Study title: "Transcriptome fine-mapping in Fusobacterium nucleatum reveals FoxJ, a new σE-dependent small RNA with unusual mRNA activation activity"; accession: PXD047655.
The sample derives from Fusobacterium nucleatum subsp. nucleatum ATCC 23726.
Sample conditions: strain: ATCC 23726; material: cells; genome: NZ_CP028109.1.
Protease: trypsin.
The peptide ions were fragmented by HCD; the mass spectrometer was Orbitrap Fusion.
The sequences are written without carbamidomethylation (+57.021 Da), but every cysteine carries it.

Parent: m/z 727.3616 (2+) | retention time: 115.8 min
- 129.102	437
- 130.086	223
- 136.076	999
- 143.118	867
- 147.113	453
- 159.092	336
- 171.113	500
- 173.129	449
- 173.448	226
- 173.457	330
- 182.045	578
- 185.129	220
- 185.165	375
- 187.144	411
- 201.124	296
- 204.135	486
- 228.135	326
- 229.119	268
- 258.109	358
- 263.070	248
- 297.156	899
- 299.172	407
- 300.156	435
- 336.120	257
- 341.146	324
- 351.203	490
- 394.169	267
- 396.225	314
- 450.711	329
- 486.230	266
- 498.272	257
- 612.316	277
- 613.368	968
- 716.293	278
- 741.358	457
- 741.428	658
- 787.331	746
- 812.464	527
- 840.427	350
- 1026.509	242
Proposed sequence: AVQEWVENFFGK
P(correct): 99%
Also possible: none close
PTMs: none | Molecular formula: C69H96N16O19 | Intensity explained: 34% | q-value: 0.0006 | Taxon: Fusobacterium nucleatum | Observed mass: 1452.709 Da | Termini: one end was not made by the enzyme | Order not shown by the fragments: A1-V2
Annotated peaks: 129.10 [y1-18]; 130.09 [y1-17]; 143.12 [a2]; 147.11 [y1]; 159.09 [immonium W]; 171.11 [b2]; 204.14 [y2]; 299.17 [b3]; 351.20 [y3]; 498.27 [y4]; 612.32 [y5]; 741.36 [y6]; 840.43 [y7]; 1026.51 [y8]